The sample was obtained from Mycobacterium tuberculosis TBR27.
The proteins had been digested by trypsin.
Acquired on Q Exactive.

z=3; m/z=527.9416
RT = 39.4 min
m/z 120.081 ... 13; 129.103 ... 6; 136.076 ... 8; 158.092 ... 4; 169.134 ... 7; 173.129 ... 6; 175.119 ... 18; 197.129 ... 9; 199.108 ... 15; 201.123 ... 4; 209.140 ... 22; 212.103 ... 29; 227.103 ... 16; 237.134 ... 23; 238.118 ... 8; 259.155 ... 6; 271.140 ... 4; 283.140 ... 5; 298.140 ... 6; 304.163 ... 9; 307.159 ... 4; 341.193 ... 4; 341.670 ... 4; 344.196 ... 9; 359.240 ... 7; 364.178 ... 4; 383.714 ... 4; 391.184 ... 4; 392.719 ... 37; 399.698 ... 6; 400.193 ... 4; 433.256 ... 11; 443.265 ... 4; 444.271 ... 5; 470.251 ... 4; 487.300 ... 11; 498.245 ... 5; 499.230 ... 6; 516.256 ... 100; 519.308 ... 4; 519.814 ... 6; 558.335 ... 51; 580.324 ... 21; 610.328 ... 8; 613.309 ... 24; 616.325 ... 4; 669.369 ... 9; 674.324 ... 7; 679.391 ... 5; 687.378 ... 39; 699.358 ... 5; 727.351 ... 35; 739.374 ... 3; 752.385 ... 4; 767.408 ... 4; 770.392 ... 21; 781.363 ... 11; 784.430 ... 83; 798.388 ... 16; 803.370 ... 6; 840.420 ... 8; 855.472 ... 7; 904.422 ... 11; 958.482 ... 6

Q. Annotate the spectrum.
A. 175.119 -> y1 +R; 359.240 -> y3 +AI; 487.300 -> y4 +Q; 558.335 -> y5 +A; 687.378 -> y6 +E; 344.196 -> y6 2+; 784.430 -> y7 +P; 392.719 -> y7 2+; 855.472 -> y8 +A; 516.256 -> b4; 613.309 -> b5 +P; 307.159 -> b5 2+; 727.351 -> b6 +N; 364.178 -> b6 2+; 798.388 -> b7 +A; 399.698 -> b7 2+; 158.092 -> y1-NH3; 669.369 -> y6-H2O; 767.408 -> y7-NH3; 383.714 -> y7-H2O 2+; 498.245 -> b4-H2O; 499.230 -> b4-NH3; 781.363 -> b7-NH3; 391.184 -> b7-NH3 2+; 699.358 -> a6; 770.392 -> a7; 199.108 -> internal PE-CO; 212.103 -> internal PN; 227.103 -> internal PE; 271.140 -> internal AQA; 283.140 -> internal PNA; 298.140 -> internal APE; 610.328 -> internal PEAQAI; 120.081 -> imm F; 400.193 -> b7 2+ iso1

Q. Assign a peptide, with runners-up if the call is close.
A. RFPDPNAPEAQAIR
Confidence in the match: 99%

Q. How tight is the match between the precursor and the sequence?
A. The expected m/z is 527.9426, making the error -1.9 ppm.